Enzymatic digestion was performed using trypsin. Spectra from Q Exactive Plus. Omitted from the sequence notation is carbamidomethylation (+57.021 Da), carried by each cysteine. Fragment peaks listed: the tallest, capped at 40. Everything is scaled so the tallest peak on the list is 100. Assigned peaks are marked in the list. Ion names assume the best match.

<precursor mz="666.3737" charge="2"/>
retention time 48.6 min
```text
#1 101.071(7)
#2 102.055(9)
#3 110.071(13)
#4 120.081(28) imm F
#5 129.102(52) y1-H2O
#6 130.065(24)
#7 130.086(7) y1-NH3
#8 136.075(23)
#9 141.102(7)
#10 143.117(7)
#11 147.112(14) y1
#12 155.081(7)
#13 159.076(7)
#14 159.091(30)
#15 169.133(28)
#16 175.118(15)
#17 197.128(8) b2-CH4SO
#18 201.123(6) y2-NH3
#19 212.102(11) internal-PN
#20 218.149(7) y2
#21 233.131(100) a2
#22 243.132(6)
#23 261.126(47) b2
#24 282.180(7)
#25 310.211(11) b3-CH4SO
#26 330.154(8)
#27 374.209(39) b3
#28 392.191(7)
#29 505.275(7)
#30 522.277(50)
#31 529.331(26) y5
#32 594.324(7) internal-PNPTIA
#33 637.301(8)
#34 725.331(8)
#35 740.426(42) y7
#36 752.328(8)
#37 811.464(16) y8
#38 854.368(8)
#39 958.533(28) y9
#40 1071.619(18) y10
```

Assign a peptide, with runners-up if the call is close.
M(+15.99)IIFAPNPTIAK (99%)

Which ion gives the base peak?
The signal at m/z 233.131 is annotated a2: the first 2 residues (MI), charge 1+, minus CO.

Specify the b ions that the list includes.
b2 and b3.

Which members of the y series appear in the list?
y1, y2, y5, y7, y8, y9 and y10.